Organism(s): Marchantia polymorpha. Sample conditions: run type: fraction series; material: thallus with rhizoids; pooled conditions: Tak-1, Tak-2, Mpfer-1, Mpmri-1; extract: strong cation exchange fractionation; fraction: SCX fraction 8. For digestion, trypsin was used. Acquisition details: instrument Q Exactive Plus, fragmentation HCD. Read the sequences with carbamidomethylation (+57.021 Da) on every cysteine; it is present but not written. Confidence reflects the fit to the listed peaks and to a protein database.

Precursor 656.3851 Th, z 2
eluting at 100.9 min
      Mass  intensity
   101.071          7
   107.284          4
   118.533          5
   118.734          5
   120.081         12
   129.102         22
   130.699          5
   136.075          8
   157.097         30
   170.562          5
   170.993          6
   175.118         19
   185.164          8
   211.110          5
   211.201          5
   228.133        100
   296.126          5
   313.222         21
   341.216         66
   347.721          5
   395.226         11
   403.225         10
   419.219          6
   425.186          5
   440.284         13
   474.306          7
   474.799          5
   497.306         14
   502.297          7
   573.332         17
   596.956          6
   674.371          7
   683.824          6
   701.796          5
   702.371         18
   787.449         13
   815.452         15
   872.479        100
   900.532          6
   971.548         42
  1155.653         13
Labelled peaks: y1+ at 175.118, b3+ at 228.133, a4+ at 313.222, b4+ at 341.216, y3+ at 403.225, b5+ at 440.284, y6+ at 702.371, y8+ at 872.479, y9+ at 971.548
Ranked matches:
#1 LGGLVAVIGELDR (secure)
Chemical formula: C58H102N16O18
Monoisotopic mass: 1310.7558 Da
Intensity explained: 58%
Backbone bonds with an ion: 6 of 12
Precursor neutral mass: 1310.756 Da
Residues whose order the peaks leave open: L1-G3, A6-V7, I8-E10, L11-D12